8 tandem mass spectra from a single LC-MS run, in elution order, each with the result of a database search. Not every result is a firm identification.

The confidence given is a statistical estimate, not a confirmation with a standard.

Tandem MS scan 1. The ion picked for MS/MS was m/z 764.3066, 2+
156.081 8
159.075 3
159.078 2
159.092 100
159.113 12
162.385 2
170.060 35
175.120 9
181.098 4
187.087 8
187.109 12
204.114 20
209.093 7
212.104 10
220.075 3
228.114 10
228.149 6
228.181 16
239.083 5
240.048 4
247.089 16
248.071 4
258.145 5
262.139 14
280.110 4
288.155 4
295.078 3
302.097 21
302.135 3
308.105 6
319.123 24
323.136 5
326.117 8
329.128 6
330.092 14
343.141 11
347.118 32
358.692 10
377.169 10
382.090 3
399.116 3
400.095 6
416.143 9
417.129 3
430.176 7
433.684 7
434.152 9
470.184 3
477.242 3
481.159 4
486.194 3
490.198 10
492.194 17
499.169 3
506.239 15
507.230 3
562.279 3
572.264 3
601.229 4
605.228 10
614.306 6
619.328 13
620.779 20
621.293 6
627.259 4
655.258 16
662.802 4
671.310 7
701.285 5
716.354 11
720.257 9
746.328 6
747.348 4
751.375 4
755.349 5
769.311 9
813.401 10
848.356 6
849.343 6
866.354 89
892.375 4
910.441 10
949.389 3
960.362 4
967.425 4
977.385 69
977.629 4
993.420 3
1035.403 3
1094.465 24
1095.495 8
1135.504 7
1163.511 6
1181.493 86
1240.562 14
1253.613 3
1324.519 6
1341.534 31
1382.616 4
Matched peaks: 159.092 [imm. W]; 866.354 [y7+]; 1181.493 [y10+]; 977.385 [y8-H2O+]; 347.118 [b2+]; 1341.534 [y11+]; 1094.465 [y9+]; 319.123 [a2+]; 492.194 [y4+]; 655.258 [y5+]; 262.139 [y2+]; 159.113 [int SV-CO]; 187.109 [int SV]; 212.104 [int PN]; 490.198 [int PNYD]; 377.169 [y3+]; 416.143 [b3-H2O+]; 434.152 [b3+]; 769.311 [y6+]; 433.684 [y7++]; 1324.519 [y11-NH3+]; 848.356 [y7-H2O+]; 849.343 [y7-NH3+]; 248.071 [int C(cam)S]; 220.075 [int C(cam)S-CO]
Peptide call: WC(cam)SVT(fo)PNYDDDK - 75%

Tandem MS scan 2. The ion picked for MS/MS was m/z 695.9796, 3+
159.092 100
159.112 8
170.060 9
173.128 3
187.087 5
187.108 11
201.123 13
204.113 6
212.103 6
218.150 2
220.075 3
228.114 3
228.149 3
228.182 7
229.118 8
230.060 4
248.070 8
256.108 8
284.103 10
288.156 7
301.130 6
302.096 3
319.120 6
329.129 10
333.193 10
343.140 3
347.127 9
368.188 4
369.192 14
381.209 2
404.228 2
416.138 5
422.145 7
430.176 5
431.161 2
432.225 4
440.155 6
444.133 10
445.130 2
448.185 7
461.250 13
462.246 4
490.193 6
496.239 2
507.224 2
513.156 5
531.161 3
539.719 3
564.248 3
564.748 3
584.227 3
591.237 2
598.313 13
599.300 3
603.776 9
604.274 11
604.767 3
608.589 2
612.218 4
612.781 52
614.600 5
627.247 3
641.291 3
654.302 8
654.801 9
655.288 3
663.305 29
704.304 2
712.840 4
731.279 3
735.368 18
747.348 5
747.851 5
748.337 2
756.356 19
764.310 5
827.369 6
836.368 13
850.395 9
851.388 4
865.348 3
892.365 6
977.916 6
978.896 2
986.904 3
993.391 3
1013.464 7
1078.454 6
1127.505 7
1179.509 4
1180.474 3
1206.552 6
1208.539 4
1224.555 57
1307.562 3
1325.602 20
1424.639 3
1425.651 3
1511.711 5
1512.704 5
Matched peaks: 159.092 [imm. W]; 1224.555 [y10+]; 612.781 [y10++]; 663.305 [y11++]; 1325.602 [y11+]; 756.356 [y13++]; 735.368 [y6+]; 598.313 [y5+]; 836.368 [y14++]; 201.123 [a2+]; 461.250 [y4+]; 604.274 [y10-NH3++]; 187.108 [int SV]; 333.193 [y2+]; 850.395 [y7+]; 603.776 [y10-H2O++]; 654.801 [y11-H2O++ isotope]; 159.112 [int SV-CO]; 654.302 [y11-H2O++]; 248.070 [int C(cam)S]; 229.118 [b2+]; 288.156 [int SVT]; 448.185 [int C(cam)SVT]; 1127.505 [y9+]; 1013.464 [y8+]; 827.369 [y14-H2O++]; 1206.552 [y10-H2O+]; 490.193 [int PNYD]; 212.103 [int PN]; 764.310 [int PNYDHH]; 1512.704 [y13+ isotope]; 747.851 [y13-H2O++ isotope]; 747.348 [y13-H2O++]; 1511.711 [y13+]; 712.840 [y12++]; 230.060 [int C(cam)S-H2O]; 368.188 [y6++]; 220.075 [int C(cam)S-CO]; 404.228 [y3+]
Peptide call: (fo)-ISWC(cam)SVTPNYDHHGAWK - 80% or IS(fo)WC(cam)SVTPNYDHHGAWK - 10%

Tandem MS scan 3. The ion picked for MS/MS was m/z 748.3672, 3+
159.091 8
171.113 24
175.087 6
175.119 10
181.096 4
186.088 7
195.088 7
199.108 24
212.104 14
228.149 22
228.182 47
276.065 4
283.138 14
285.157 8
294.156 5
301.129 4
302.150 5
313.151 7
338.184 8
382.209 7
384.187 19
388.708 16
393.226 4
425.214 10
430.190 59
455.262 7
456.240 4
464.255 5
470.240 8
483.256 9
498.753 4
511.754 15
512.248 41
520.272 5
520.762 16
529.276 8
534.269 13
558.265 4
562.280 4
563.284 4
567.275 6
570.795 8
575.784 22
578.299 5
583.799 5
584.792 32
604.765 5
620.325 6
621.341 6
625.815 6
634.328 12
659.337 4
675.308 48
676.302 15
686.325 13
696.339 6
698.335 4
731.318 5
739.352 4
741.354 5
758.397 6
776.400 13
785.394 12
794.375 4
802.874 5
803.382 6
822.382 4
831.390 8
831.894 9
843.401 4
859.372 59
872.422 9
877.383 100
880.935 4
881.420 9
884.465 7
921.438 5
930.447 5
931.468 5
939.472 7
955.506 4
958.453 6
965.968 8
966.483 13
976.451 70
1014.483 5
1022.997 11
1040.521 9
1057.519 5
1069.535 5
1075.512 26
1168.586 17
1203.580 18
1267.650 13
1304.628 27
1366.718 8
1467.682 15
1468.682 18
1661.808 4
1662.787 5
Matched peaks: 877.383 [y6+]; 976.451 [y7+]; 430.190 [y6-H2O++]; 859.372 [y6-H2O+]; 675.308 [y5+]; 512.248 [y4+]; 584.792 [b11++]; 1304.628 [y10+]; 1075.512 [y8+]; 199.108 [b2+]; 171.113 [a2+]; 575.784 [b11-H2O++]; 384.187 [b4+]; 1203.580 [y9+]; 1468.682 [y11+ isotope]; 1168.586 [b11+]; 388.708 [b8++]; 520.762 [b10++]; 1467.682 [y11+]; 511.754 [b10-H2O++]; 283.138 [int PNA]; 212.104 [int PN]; 1267.650 [b12+]; 776.400 [b8+]; 634.328 [b12++]; 1022.997 [y17++]; 175.119 [y1+]; 425.214 [y3+]; 872.422 [y14-NH3++]; 831.894 [y13++ isotope]; 1040.521 [b10+]; 483.256 [b5+]; 470.240 [b9++]; 529.276 [int QVVW(ox)]; 338.184 [y2+]; 965.968 [y16++]; 1366.718 [b13+]; 159.091 [imm. W]; 285.157 [a3+]; 831.390 [y13++]; 195.088 [int GH]; 382.209 [int PNAV]; 313.151 [b3+]; 186.088 [int NA]; 939.472 [b9+]; 455.262 [a5+]; 803.382 [y12++ isotope]; 958.453 [y7-H2O+]; 625.815 [b12-NH3++]; 621.341 [b7-H2O+]; 758.397 [b8-H2O+]; 930.447 [y15++]; 921.438 [y15-H2O++]; 294.156 [int VGH]; 1014.483 [y17-NH3++]; 302.150 [int VW(ox)]; 802.874 [y12++]; 1057.519 [y8-H2O+]; 822.382 [y13-H2O++]; 880.935 [y14++]; 301.129 [int HY]; 393.226 [int VVGH]; 794.375 [y12-NH3++]; 181.096 [b2-H2O+]
Peptide call: TPNAVVGHYTQVVW(ox)YSSYR - 90%

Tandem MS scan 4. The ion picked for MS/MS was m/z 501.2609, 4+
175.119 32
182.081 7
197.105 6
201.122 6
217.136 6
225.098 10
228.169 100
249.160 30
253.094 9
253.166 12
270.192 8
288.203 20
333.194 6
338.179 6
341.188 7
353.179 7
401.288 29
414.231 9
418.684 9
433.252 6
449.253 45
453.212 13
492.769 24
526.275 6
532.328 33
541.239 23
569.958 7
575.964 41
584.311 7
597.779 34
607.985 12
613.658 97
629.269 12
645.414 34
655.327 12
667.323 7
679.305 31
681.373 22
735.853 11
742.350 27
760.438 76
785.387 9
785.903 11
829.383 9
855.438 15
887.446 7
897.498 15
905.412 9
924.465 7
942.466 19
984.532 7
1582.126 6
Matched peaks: 613.658 [y15+++]; 760.438 [y6+]; 449.253 [y7++]; 575.964 [y14+++]; 645.414 [y5+]; 532.328 [y4+]; 175.119 [y1+]; 679.305 [b11++]; 249.160 [a2+]; 401.288 [y3+]; 492.769 [y8++]; 288.203 [y2+]; 897.498 [y7+]; 453.212 [b7++]; 655.327 [y11++]; 735.853 [b12++]; 225.098 [int SH]; 785.387 [y13++]; 905.412 [b7+]; 253.094 [int HD]; 270.192 [y2-H2O+]; 984.532 [y8+]; 433.252 [b3+]; 338.179 [b5-H2O++]; 217.136 [b3++]; 201.122 [int IS]; 197.105 [int SH-CO]
Peptide call: YLRPYD(-h2o)DISHDLMLLR - 45% or YLRPYDD(-h2o)ISHDLMLLR - 45%

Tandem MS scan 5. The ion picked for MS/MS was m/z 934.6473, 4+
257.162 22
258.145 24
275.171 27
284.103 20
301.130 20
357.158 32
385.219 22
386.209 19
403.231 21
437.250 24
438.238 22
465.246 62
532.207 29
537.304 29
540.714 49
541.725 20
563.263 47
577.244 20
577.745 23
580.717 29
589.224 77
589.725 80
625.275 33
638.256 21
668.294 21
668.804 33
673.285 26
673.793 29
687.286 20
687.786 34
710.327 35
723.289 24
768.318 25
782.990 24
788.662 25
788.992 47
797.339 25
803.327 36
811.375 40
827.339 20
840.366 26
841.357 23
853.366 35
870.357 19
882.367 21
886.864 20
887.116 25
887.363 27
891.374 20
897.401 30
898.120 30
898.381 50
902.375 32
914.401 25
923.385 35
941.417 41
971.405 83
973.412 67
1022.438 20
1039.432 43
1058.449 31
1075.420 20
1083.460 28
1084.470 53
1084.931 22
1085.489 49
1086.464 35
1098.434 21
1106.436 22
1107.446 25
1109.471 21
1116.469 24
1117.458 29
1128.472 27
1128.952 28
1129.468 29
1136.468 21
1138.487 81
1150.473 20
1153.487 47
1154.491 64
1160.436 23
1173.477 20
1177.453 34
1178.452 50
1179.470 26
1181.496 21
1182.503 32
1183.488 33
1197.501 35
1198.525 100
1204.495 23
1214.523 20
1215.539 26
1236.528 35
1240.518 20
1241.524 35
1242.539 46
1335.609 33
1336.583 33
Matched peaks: 1198.525 [y9+]; 971.405 [y7+]; 1154.491 [b28+++]; 465.246 [b4+]; 1084.470 [y8+]; 563.263 [y4+]; 941.417 [b8+]; 811.375 [y6+]; 710.327 [y5+]; 1241.524 [b10+]; 1335.609 [y10+]; 625.275 [b5+]; 357.158 [int PVC(cam)]; 1058.449 [b26+++]; 275.171 [y2+]; 840.366 [b7+]; 914.401 [y14++]; 258.145 [y2-NH3+]; 437.250 [a4+]; 257.162 [y2-H2O+]; 385.219 [y3-H2O+]; 403.231 [y3+]; 1109.471 [b9-H2O+]; 1181.496 [y9-NH3+]; 668.294 [y10++]; 870.357 [y21+++]; 386.209 [y3-NH3+]
Peptide call: DVLHC(cam)TNTWNPVC(cam)ATDDITYHNIC(cam)TFC(cam)QQK, carrying an aluminium ion in place of three protons (+23.958 Da) at an undetermined site - 90%

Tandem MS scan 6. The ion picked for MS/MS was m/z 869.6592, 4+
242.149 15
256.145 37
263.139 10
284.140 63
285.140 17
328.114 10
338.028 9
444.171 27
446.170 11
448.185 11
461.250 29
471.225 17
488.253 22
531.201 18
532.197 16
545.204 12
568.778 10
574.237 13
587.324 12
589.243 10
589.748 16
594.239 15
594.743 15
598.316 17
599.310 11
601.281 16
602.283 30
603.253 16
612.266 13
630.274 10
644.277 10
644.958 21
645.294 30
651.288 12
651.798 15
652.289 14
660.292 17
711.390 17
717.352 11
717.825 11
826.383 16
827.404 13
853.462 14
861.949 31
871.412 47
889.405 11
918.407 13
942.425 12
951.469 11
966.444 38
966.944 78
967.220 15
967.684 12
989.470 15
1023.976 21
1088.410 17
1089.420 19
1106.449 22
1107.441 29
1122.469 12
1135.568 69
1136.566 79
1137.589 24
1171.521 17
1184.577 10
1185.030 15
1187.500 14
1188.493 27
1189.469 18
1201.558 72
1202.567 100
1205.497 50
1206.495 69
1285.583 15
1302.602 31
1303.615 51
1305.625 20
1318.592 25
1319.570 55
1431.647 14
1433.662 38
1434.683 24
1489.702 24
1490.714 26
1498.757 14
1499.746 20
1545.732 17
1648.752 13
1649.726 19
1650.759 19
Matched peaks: 1202.567 [y10+ isotope]; 966.944 [y16++ isotope]; 1201.558 [y10+]; 1206.495 [b11+ isotope]; 1205.497 [b11+]; 966.444 [y16++]; 1302.602 [y11+]; 461.250 [y4+]; 444.171 [int PWC(cam)]; 1318.592 [b12+]; 1089.420 [b10-H2O+ isotope]; 531.201 [int PWC(cam)S]; 1088.410 [b10-H2O+]; 598.316 [y5+]; 711.390 [y6+]; 603.253 [b11++]; 601.281 [y10++]; 594.743 [b11-H2O++ isotope]; 989.470 [y8+]; 651.798 [y11++]; 594.239 [b11-H2O++]; 1285.583 [y11-NH3+]; 1431.647 [b13+]; 1187.500 [b11-H2O+]; 1648.752 [y14+]; 448.185 [int C(cam)SVT]
Peptide call: TYHTC(cam)TTD(-h2o)GSVLLIPWC(cam)SVTPDYDLHGAWK - 10% or TYHTC(cam)TT(-h2o)DGSVLLIPWC(cam)SVTPDYDLHGAWK - 5% or T(-h2o)YHTC(cam)TTDGSVLLIPWC(cam)SVTPDYDLHGAWK - 5% or TYHTC(cam)T(-h2o)TDGSVLLIPWC(cam)SVTPDYDLHGAWK - 5%

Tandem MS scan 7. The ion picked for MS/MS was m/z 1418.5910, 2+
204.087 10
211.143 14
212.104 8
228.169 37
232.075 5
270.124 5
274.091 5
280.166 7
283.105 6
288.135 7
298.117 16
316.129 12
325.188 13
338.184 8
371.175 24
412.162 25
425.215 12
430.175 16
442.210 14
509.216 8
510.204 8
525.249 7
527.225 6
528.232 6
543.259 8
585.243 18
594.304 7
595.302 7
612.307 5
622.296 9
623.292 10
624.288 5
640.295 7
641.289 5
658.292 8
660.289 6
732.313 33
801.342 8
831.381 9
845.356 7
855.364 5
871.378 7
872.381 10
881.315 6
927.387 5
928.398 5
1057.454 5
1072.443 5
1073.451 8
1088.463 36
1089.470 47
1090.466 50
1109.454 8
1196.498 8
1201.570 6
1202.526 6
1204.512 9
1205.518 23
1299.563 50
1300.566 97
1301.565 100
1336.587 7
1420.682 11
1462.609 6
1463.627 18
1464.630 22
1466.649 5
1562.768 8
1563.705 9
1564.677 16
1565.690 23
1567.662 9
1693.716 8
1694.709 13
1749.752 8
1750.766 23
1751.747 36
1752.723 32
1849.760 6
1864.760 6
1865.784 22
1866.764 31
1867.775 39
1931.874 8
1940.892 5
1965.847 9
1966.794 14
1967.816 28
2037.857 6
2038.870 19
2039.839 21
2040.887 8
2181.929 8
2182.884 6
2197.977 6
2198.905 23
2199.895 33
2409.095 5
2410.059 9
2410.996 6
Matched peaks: 1299.563 [y10+]; 1090.466 [y8+ 2nd isotope]; 1089.470 [y8+ isotope]; 1088.463 [y8+]; 732.313 [y5+]; 412.162 [b3-H2O+]; 371.175 [int PIC(cam)]; 585.243 [y4+]; 430.175 [b3+]; 298.117 [b2-H2O+]; 442.210 [int PIC(cam)A]; 325.188 [int NPI]; 316.129 [b2+]; 425.215 [y3+]; 623.292 [b5-NH3+]; 831.381 [y6+]; 622.296 [b5-H2O+]; 509.216 [b4-H2O+]; 510.204 [b4-NH3+]; 543.259 [int PIC(cam)AT]; 1749.752 [y14+]; 338.184 [y2+]; 288.135 [a2+]; 871.378 [b7+]; 527.225 [b4+]; 1462.609 [y11+]; 1202.526 [y9+]; 1864.760 [y15+]
Peptide call: EWNPIC(cam)ATN(deam)GETYPNPC(cam)VFC(cam)SYR - 45% or EWNPIC(cam)ATNGETYPN(deam)PC(cam)VFC(cam)SYR - 40%

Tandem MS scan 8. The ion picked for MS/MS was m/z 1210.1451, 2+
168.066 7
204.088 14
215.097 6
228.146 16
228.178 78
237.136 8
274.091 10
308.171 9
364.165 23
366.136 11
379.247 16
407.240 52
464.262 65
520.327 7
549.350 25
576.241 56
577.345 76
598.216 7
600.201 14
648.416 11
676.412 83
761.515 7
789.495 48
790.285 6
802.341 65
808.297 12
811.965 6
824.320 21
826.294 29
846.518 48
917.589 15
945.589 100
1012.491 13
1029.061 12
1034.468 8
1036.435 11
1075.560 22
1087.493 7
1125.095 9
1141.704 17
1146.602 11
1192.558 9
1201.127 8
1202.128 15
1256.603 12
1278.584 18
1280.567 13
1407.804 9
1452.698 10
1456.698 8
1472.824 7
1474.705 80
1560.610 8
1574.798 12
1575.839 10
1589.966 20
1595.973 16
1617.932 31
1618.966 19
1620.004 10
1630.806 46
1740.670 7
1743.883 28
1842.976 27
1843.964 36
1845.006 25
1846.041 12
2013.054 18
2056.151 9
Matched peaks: 945.589 [b10+]; 676.412 [b7+]; 1474.705 [y13+]; 577.345 [b6+]; 464.262 [b5+]; 576.241 [y5+]; 407.240 [b4+]; 789.495 [b8+]; 846.518 [b9+]; 1630.806 [y15+]; 1843.964 [y17+ isotope]; 1743.883 [y16+]; 1842.976 [y17+]; 549.350 [a6+]; 364.165 [y3+]; 1075.560 [y20++]; 824.320 [y7+]; 2013.054 [y19+]; 1278.584 [y11+]; 1141.704 [b12+]; 379.247 [a4+]; 1595.973 [b16+]; 917.589 [a10+]; 648.416 [a7+]; 1125.095 [y21++]; 2056.151 [b20+]; 308.171 [int HGI]; 1201.127 [prec-H2O++]; 1034.468 [y9+]; 1456.698 [y13-H2O+]; 237.136 [int VH]
Peptide call: AVVHGIVLGVPVPFPIPEPDGC(cam)K, carrying a sodium ion in place of a proton (+21.982 Da) at an undetermined site - 90%

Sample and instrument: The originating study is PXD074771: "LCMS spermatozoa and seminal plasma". The material is from Equus caballus. Conditions of this sample: material: spermatozoa (semen pellet). The sample was digested using trypsin. How were the spectra acquired? On Q Exactive HF, using HCD.